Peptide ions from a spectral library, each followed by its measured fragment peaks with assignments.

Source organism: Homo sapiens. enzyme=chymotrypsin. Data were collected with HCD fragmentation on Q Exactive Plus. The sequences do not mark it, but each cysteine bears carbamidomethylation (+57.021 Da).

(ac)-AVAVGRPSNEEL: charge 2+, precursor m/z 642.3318
100.160 50
102.055 76 immonium E
120.081 37
129.102 55
132.102 153 y1
136.076 34
143.117 113 int(VA-CO)
166.086 45
171.112 95 int(VA)
185.128 45 a2
187.144 75
197.128 110
199.071 67
213.123 999 b2
215.138 138
243.133 202 y2-H2O
245.058 40
256.165 39 a3
263.069 754
282.107 30
284.160 955 b3
300.118 67
302.079 50
312.155 39
320.089 64
336.122 34
346.106 532
364.116 617
383.228 76 b4
405.180 38
413.189 36
428.177 57 int(PSNE)
431.195 114
435.208 30
449.204 60
459.189 191
477.199 85
499.233 37
504.300 36
557.220 61 int(PSNEE)
568.353 31 a6
596.351 292 b6
688.314 115 y6
740.368 62
742.342 65
770.342 190
788.347 32
811.400 76
841.405 40
844.413 42 y7
869.409 99
883.423 48 y8-H2O
884.413 52 y8-NH3
894.480 62 b9
901.434 851 y8
912.460 32
940.446 104
995.526 68 a10
1000.503 408 y9
1023.517 150 b10
1054.517 32 y10-NH3
1071.540 321 y10
1124.573 41 a11
1152.560 94 b11
Confidence: almost certain

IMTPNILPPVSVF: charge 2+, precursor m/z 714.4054
105.070 62
107.049 32
107.086 31
117.070 41
119.085 37
120.081 135 immonium F
123.080 38
129.070 34
131.085 76
133.101 39
149.096 39
157.101 37
159.112 171 int(VS-CO)
166.086 149 y1
169.133 56 int(PV-CO)
187.107 170 int(VS)
195.115 32
197.129 36 int(PV)
211.146 31 int(LP)
212.102 195 int(PN)
217.137 92 a2
245.131 102 b2
265.155 100 y2
266.149 92 int(PVS-H2O)
266.185 45
284.159 49 int(PVS)
294.180 190 int(PPV)
297.191 57
325.186 345 int(PNI)
346.178 61 b3
363.202 487
365.216 36
381.212 190 int(PPVS)
392.224 46
410.276 57
426.234 65 int(TPNI)
438.270 216 int(PNIL)
440.750 86
452.286 59
462.270 103
476.286 49
480.280 103 int(PPVSV)
494.296 45
521.307 37
539.325 83
548.307 67 y5
551.355 69
557.273 90 b5
593.363 37
625.334 34
642.364 32 a6
645.359 999 y6
652.336 116
653.330 57 b6-NH3
670.358 215 b6
682.393 52
755.446 42 a7
758.443 50 y7
765.430 207 b7-H2O
766.424 116
783.441 298 b7
880.494 38 b8
1145.640 33 b11-H2O
1163.646 33 b11
Confidence: highly likely

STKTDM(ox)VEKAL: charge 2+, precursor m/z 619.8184
101.071 39
102.055 72 immonium E
104.017 138
104.053 44 immonium M
110.071 245
120.081 107
129.102 999
132.102 60 y1
133.043 37
133.060 121
136.076 43
143.081 45
147.076 48
150.058 99
156.077 47
161.092 55 a2
165.004 41
173.128 137
178.053 58
189.087 72 b2
200.139 36
201.124 67
203.139 74 y2
210.025 270
212.021 46
237.090 89
240.133 124
251.150 46
263.140 42
331.234 73 y3
460.228 42
469.237 40
522.270 39
525.778 41 y9^2+
526.278 76
533.254 42 b5
537.277 43
540.275 64
545.267 72 b10-H2O^2+
554.271 125 b10^2+
563.281 38
587.816 122 p-CH4SO^2+
588.309 68
591.289 42
602.279 36
610.817 59 p-H2O^2+
611.305 74 p-NH3^2+
613.336 42
674.292 51
720.320 61
721.401 91
742.375 41
771.397 41
779.362 43 b7
791.365 55
803.381 35
879.430 40
890.392 38 b8-H2O
904.458 52
908.401 123 b8
922.452 74 y8
932.459 43
1003.492 84
1039.459 137
Confidence: almost certain

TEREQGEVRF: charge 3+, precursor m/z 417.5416
101.071 79 immonium Q
102.055 186 immonium E
110.071 61
120.081 182 immonium F
129.102 288
136.076 186
140.070 145
157.108 57
159.076 58 int(GE-CO)
166.086 111 y1
168.065 70
173.128 151
182.081 79
185.091 129
187.071 55 int(GE)
196.144 161
203.102 348 a2
205.994 204
210.025 184
226.118 129
231.097 69 b2
239.150 79
258.132 63
267.137 203 y4-NH3^2+
269.125 92
274.187 149
286.150 108 int(ER)
305.161 86 y2-NH3
322.188 175 y2
323.134 130
375.235 73
382.182 120
387.199 112 b3
408.717 76
409.711 77
421.255 741 y3
432.218 57
437.230 235
460.252 119
484.237 105
488.243 61 a4
492.746 104
493.243 186
498.234 77 b4-H2O
501.753 362
510.764 691 y8^2+
513.313 91
515.256 125
516.242 101 b4
524.280 66
532.288 72 y4-H2O
533.268 110 y4-NH3
543.249 62 int(EREQ)
550.297 212 y4
557.768 261
566.281 308 y9-H2O^2+
566.774 524 y9-NH3^2+
575.285 999 y9^2+
600.275 94
607.319 541 y5
634.314 116
701.320 84 b6
718.348 112 y6-NH3
729.314 73
Confidence: almost certain